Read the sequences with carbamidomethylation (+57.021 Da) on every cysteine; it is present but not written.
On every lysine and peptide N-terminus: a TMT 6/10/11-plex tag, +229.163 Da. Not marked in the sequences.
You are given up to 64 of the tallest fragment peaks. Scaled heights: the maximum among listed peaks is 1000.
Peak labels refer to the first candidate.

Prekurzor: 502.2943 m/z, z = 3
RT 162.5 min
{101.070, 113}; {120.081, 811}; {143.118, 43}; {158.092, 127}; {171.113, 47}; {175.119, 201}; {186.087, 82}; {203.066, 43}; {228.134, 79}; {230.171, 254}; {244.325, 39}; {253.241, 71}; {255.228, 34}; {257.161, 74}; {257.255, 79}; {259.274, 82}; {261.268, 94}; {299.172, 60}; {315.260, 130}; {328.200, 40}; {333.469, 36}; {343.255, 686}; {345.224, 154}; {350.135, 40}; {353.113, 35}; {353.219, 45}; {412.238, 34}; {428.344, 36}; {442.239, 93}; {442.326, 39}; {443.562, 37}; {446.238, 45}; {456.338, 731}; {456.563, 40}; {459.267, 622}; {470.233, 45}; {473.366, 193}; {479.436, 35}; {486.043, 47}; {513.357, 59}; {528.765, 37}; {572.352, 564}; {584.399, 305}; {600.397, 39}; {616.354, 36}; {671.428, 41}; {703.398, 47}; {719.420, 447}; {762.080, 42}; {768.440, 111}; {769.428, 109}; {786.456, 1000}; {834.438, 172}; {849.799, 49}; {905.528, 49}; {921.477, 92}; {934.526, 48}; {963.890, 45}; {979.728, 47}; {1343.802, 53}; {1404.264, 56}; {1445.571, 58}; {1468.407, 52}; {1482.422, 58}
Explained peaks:
175.119 → y1 +R
345.224 → y3 +AV
459.267 → y4 +N
572.352 → y5 +L
719.420 → y6 +F
921.477 → y8 +SD
343.255 → b1 +I
456.338 → b2 +L
584.399 → b3 +Q
671.428 → b4 +S
786.456 → b5 +D
158.092 → y1-NH3
257.161 → y2-NH3
328.200 → y3-NH3
442.239 → y4-NH3
768.440 → b5-H2O
769.428 → b5-NH3
315.260 → a1
428.344 → a2
143.118 → internal-AV-CO
171.113 → internal-AV
186.087 → internal-NA
203.066 → internal-SD
228.134 → internal-LN
299.172 → internal-LNA
350.135 → internal-SDF
446.238 → internal-FLNA
101.070 → Imm-Q
120.081 → Imm-F
230.171 → cleaved tag
ID: ILQSDFLNAVR
Confidence: 0.99
Formula: C65[13C]4H114N17[15N]O19
Calculated mass: 1503.8612 Da
Precursor error: -0.1 ppm
Intensity explained: 79%
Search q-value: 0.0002
Residues the ladder does not order: A9-V10

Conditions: Biological source: Mytilus galloprovincialis. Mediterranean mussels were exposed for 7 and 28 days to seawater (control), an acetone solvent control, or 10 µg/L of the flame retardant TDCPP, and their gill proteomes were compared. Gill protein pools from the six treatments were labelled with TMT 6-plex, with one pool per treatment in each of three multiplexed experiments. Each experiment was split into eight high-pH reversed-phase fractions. The sample: run type: fraction series; material: gills; mixed conditions: control, solvent control (acetone) and TDCPP 10 µg/L at 7 and 28 days; extract: high pH reversed-phase peptide fraction; fraction: fraction 7. Protein digestion was performed with trypsin. MS instrument: LTQ Orbitrap Elite.